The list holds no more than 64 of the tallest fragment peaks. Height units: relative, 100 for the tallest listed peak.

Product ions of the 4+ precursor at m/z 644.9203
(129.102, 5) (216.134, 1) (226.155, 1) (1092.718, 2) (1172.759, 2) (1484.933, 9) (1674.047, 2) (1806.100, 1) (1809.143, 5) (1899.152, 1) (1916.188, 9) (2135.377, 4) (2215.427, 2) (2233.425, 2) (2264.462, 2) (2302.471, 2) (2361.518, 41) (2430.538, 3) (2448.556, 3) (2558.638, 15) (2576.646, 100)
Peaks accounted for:
1484.933	y_14
1809.143	y_17 +PVK
2264.462	y_21
2361.518	y_22 +P
216.134	b_2 +SK
1092.718	b_10
2430.538	b_23
129.102	y_1-H2O
1674.047	b_16-NH3
2576.646	precursor
Plausible peptides:
1. SKPKKAKPVKPKAKSSAKRAGKKK	highly likely, 90%
Elemental formula: C115H214N38O28; Calculated mass: 2575.6490 Da; Precursor error: +1.2 ppm; Share of listed intensity explained: 80%; Bond coverage: 5 of 23; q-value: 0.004

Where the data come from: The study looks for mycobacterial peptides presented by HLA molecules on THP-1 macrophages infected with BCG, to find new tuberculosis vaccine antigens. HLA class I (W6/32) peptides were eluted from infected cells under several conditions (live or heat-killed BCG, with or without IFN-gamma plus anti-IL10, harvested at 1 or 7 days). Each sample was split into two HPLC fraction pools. No digest: the peptides were measured without adding a protease. Measurements were performed with Orbitrap Fusion Lumos as the instrument.